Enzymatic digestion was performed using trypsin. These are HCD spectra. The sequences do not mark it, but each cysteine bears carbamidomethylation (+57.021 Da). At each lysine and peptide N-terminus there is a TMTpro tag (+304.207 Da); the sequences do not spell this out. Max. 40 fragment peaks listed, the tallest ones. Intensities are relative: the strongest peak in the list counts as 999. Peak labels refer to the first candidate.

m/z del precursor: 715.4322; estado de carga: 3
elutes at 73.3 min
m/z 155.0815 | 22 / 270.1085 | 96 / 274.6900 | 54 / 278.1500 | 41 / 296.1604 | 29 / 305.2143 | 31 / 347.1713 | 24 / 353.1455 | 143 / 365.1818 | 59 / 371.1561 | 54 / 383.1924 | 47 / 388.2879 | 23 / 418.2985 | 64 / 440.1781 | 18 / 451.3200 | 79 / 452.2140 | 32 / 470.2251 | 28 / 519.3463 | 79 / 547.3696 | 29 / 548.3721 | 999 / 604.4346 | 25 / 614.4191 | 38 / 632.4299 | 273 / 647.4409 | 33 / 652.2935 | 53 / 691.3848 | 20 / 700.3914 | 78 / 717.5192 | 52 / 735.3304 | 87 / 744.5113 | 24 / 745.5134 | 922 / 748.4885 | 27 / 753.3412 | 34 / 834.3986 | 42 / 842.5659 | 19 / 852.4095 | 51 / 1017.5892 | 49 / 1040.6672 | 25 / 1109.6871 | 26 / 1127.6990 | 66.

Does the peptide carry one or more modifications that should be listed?
No, none.

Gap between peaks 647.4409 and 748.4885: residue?
The residue mass of threonine (T) is 101.0477, which matches the gap of 101.0476.

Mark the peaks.
internal PG	155.0815
internal PGD	270.1085
y2^2	274.6900
internal PPT-H2O	278.1500
internal PPT	296.1604
tag ion	305.2143
internal PGDT	371.1561
internal PPTS	383.1924
b1	418.2985
y1	451.3200
internal PGDTV	470.2251
b2	519.3463
y2	548.3721
a3	604.4346
b3-H2O	614.4191
b3	632.4299
y3	647.4409
y11-H2O^2	691.3848
y11^2	700.3914
a4	717.5192
b4	745.5134
y4	748.4885
b5	842.5659
y7	1017.5892
b7	1040.6672
b8-H2O	1109.6871
b8	1127.6990

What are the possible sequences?
1) LTLLPPTSPGDTVPK [confident]

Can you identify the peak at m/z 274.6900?
It is y2^2 at m/z 274.6900: the last 2 residues (PK), charge 2+.